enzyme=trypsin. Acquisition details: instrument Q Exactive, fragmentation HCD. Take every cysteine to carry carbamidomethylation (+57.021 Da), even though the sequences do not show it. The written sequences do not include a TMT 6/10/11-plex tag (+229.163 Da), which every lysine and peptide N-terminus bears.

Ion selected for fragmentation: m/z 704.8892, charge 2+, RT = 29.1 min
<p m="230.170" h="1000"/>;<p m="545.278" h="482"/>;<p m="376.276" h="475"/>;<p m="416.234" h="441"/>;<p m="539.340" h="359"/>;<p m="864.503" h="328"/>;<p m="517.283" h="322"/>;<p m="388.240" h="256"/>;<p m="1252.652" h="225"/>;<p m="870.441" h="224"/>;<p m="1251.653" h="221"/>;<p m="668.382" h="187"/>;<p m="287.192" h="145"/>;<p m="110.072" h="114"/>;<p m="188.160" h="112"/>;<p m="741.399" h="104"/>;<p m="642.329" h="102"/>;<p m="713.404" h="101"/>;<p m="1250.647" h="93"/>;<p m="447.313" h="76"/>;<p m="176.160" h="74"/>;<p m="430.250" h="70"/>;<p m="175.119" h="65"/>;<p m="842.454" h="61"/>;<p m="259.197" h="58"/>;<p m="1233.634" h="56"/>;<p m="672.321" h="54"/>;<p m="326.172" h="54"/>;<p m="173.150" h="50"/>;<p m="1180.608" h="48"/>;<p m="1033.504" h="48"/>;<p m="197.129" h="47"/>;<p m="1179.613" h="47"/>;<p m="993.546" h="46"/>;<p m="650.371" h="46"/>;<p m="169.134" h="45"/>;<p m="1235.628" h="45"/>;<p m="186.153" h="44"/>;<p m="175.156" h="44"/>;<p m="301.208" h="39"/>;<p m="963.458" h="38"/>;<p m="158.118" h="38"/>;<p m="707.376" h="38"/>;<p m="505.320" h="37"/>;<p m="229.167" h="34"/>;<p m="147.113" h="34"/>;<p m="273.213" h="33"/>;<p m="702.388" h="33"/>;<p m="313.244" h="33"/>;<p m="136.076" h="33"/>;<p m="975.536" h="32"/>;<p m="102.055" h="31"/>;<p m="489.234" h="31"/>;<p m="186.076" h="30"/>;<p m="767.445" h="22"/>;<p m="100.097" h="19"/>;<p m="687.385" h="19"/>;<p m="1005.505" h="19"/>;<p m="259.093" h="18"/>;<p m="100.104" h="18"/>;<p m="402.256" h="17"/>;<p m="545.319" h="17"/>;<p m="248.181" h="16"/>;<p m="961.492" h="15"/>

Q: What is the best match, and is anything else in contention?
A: GEEPVEYK
Reliability: secure, 99%

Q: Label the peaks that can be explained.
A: 376.276 [y_1], 539.340 [y_2], 668.382 [y_3], 767.445 [y_4], 864.503 [y_5], 993.546 [y_6], 287.192 [b_1], 416.234 [b_2], 545.278 [b_3], 642.329 [b_4], 741.399 [b_5], 870.441 [b_6], 1033.504 [b_7], 650.371 [y_3-H2O], 975.536 [y_6-H2O], 259.197 [a_1], 388.240 [a_2], 517.283 [a_3], 713.404 [a_5], 1005.505 [a_7], 169.134 [int(PV-CO)], 197.129 [int(PV)], 259.093 [int(EE)], 326.172 [int(EPV)], 489.234 [int(PVEY)], 102.055 [imm E], 136.076 [imm Y], 230.170 [tag ion]